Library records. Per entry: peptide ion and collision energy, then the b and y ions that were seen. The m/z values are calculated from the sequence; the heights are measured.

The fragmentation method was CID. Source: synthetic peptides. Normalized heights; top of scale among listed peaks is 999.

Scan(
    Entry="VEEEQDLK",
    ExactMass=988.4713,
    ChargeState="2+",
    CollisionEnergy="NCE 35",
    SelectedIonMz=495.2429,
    peaks=[(147.113, 10, "y1"), (229.118, 340, "b2"), (260.197, 120, "y2"), (358.161, 40, "b3"), (375.224, 40, "y3"), (445.709, 30, "y7++"), (487.203, 30, "b4"), (503.282, 30, "y4"), (615.262, 30, "b5"), (632.325, 130, "y5"), (730.289, 140, "b6"), (761.368, 999, "y6"), (843.373, 50, "b7"), (890.410, 100, "y7")]
)

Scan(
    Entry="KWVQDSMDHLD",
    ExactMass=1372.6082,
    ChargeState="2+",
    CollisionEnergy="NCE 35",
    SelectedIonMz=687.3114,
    peaks=[(247.129, 30, "y2"), (315.182, 30, "b2"), (384.188, 90, "y3"), (414.250, 60, "b3"), (480.690, 10, "y8++"), (499.215, 50, "y4"), (542.309, 50, "b4"), (564.251, 999, "b9++"), (620.793, 719, "b10++"), (623.264, 50, "y10++"), (630.255, 50, "y5"), (657.336, 190, "b5"), (717.287, 210, "y6"), (744.367, 20, "b6"), (832.314, 170, "y7"), (875.408, 60, "b7"), (960.373, 120, "y8"), (990.435, 330, "b8"), (1059.441, 330, "y9"), (1127.494, 150, "b9"), (1245.521, 310, "y10")]
)

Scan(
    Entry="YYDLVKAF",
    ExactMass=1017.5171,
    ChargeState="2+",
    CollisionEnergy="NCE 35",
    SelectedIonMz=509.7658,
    peaks=[(166.086, 60, "y1"), (237.123, 70, "y2"), (327.134, 350, "b2"), (365.218, 180, "y3"), (391.708, 20, "b6++"), (427.226, 30, "b7++"), (442.161, 220, "b3"), (464.287, 220, "y4"), (555.245, 80, "b4"), (577.371, 150, "y5"), (654.313, 150, "b5"), (692.398, 999, "y6"), (782.408, 50, "b6"), (853.445, 140, "b7"), (855.461, 50, "y7")]
)

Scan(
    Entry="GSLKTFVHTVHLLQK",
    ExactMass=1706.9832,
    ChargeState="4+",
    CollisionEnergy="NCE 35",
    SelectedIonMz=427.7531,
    peaks=[(147.113, 50, "y1"), (213.471, 20, "y5+++"), (244.147, 30, "b5++"), (251.173, 170, "y4++"), (258.145, 40, "b3"), (275.171, 30, "y2"), (280.176, 10, "y7+++"), (319.703, 90, "y5++"), (324.515, 30, "b9+++"), (325.863, 280, "y8+++"), (357.538, 30, "b10+++"), (358.885, 30, "y9+++"), (367.216, 20, "b7++"), (369.237, 20, "y6++"), (386.240, 20, "b4"), (388.255, 300, "y3"), (403.224, 250, "b11+++"), (407.908, 70, "y10+++"), (419.761, 999, "y7++"), (435.745, 40, "b8++"), (441.591, 70, "y11+++"), (478.614, 90, "b13+++"), (484.289, 130, "y12+++"), (486.269, 40, "b9++"), (487.287, 20, "b5"), (488.290, 320, "y8++"), (501.340, 170, "y4"), (521.984, 290, "y13+++"), (535.803, 40, "b10++"), (537.825, 60, "y9++"), (550.995, 30, "y14+++"), (604.333, 340, "b11++"), (611.359, 20, "y10++"), (634.356, 70, "b6"), (638.398, 40, "y5"), (660.875, 40, "b12++"), (661.883, 60, "y11++"), (717.417, 60, "b13++"), (725.930, 10, "y12++"), (733.424, 60, "b7"), (737.467, 20, "y6"), (838.515, 10, "y7")]
)

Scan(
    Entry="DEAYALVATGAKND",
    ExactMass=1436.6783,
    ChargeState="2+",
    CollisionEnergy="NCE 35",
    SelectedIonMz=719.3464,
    peaks=[(245.077, 51, "b2"), (248.088, 185, "y2"), (316.114, 124, "b3"), (338.667, 10, "y7++"), (376.183, 278, "y3"), (447.220, 82, "y4"), (479.177, 134, "b4"), (480.261, 31, "y10++"), (504.241, 360, "y5"), (550.214, 144, "b5"), (595.806, 278, "b12++"), (597.312, 93, "y12++"), (605.289, 999, "y6"), (652.828, 721, "b13++"), (661.833, 72, "y13++"), (663.298, 433, "b6"), (676.326, 422, "y7"), (762.367, 546, "b7"), (775.394, 258, "y8"), (833.404, 814, "b8"), (888.479, 155, "y9"), (934.452, 402, "b9"), (959.516, 165, "y10"), (991.473, 31, "b10"), (1062.510, 876, "b11"), (1122.579, 72, "y11"), (1190.605, 505, "b12"), (1193.616, 31, "y12")]
)

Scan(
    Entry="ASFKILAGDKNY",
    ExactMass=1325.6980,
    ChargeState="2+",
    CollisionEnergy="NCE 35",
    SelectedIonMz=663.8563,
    peaks=[(296.124, 110, "y2"), (366.226, 24, "b7++"), (424.219, 171, "y3"), (434.240, 85, "b4"), (511.287, 85, "y9++"), (516.298, 73, "b10++"), (539.246, 49, "y4"), (547.324, 366, "b5"), (573.319, 999, "b11++"), (584.822, 183, "y10++"), (596.267, 317, "y5"), (628.338, 61, "y11++"), (731.445, 439, "b7"), (780.389, 378, "y7"), (788.466, 61, "b8"), (893.473, 292, "y8"), (903.493, 366, "b9"), (1021.568, 61, "y9"), (1031.588, 634, "b10"), (1145.631, 280, "b11"), (1168.636, 12, "y10")]
)

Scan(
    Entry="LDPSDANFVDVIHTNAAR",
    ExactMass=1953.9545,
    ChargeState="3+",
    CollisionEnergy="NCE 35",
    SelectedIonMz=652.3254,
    peaks=[(229.118, 62, "b2"), (714.373, 62, "y13++"), (771.887, 62, "y14++"), (863.929, 999, "y16++")]
)

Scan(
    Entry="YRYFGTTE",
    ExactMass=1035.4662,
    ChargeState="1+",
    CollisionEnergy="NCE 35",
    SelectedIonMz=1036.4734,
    peaks=[(320.172, 326, "b2"), (350.156, 22, "y3"), (407.177, 56, "y4"), (483.235, 225, "b3"), (554.246, 191, "y5"), (630.303, 270, "b4"), (687.325, 258, "b5"), (717.309, 247, "y6"), (788.373, 270, "b6"), (873.410, 281, "y7"), (889.420, 999, "b7")]
)

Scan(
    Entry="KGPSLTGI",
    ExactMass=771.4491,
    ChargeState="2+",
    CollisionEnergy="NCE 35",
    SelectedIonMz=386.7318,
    peaks=[(132.102, 168, "y1"), (186.124, 45, "b2"), (189.123, 539, "y2"), (283.176, 22, "b3"), (290.171, 370, "y3"), (321.184, 22, "b7++"), (370.208, 79, "b4"), (403.255, 67, "y4"), (483.293, 460, "b5"), (490.287, 56, "y5"), (584.340, 999, "b6"), (587.340, 79, "y6"), (641.362, 819, "b7")]
)

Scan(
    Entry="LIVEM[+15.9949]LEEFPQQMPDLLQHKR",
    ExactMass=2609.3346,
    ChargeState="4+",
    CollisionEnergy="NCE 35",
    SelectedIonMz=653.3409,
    peaks=[(227.175, 20, "b2"), (397.753, 20, "y6++"), (497.601, 999, "y12+++"), (503.793, 40, "y8++"), (546.624, 120, "y13+++"), (568.331, 10, "y4"), (569.313, 60, "y9++"), (589.638, 30, "y14+++"), (602.322, 40, "b5"), (632.653, 20, "y15+++"), (633.343, 110, "y10++"), (670.347, 20, "y16+++"), (697.372, 70, "y11++"), (715.406, 30, "b6"), (719.359, 20, "y17+++"), (745.898, 759, "y12++"), (762.373, 30, "y18+++"), (794.500, 10, "y6"), (795.396, 190, "y19+++"), (819.433, 90, "y13++"), (833.091, 20, "y20+++"), (844.448, 30, "b7"), (883.954, 80, "y14++"), (948.475, 20, "y15++"), (973.491, 200, "b8"), (1120.559, 140, "b9")]
)

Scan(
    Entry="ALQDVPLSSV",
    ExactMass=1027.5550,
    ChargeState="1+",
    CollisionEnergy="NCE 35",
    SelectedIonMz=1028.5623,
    peaks=[(428.214, 20, "b4"), (502.287, 999, "y5"), (527.282, 170, "b5"), (601.356, 40, "y6"), (624.335, 10, "b6"), (716.383, 10, "y7"), (737.419, 100, "b7"), (824.451, 240, "b8"), (844.441, 50, "y8"), (911.483, 270, "b9")]
)

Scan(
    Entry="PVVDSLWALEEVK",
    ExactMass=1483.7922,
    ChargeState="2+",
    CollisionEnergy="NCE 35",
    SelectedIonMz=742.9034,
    peaks=[(246.181, 50, "y2"), (296.197, 110, "b3"), (375.224, 70, "y3"), (411.224, 310, "b4"), (494.279, 30, "y8++"), (498.256, 80, "b5"), (504.266, 290, "y4"), (595.309, 50, "y10++"), (611.340, 250, "b6"), (617.350, 260, "y5"), (644.843, 20, "y11++"), (688.388, 529, "y6"), (797.419, 180, "b7"), (868.456, 170, "b8"), (874.467, 989, "y7"), (981.540, 190, "b9"), (987.551, 240, "y8"), (1074.583, 410, "y9"), (1110.583, 110, "b10"), (1189.610, 519, "y10"), (1239.626, 130, "b11"), (1288.678, 999, "y11"), (1338.694, 110, "b12"), (1387.747, 60, "y12")]
)

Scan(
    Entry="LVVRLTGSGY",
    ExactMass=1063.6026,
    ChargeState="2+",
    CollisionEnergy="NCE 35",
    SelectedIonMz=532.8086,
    peaks=[(182.081, 150, "y1"), (213.160, 210, "b2"), (239.103, 240, "y2"), (312.228, 40, "b3"), (326.135, 80, "y3"), (383.156, 400, "y4"), (413.761, 20, "b8++"), (426.732, 70, "y8++"), (442.272, 110, "b9++"), (468.329, 150, "b4"), (476.267, 20, "y9++"), (484.204, 180, "y5"), (581.413, 250, "b5"), (597.288, 100, "y6"), (682.461, 999, "b6"), (739.482, 240, "b7"), (753.389, 170, "y7"), (826.515, 380, "b8"), (852.457, 859, "y8"), (883.536, 390, "b9"), (951.526, 30, "y9")]
)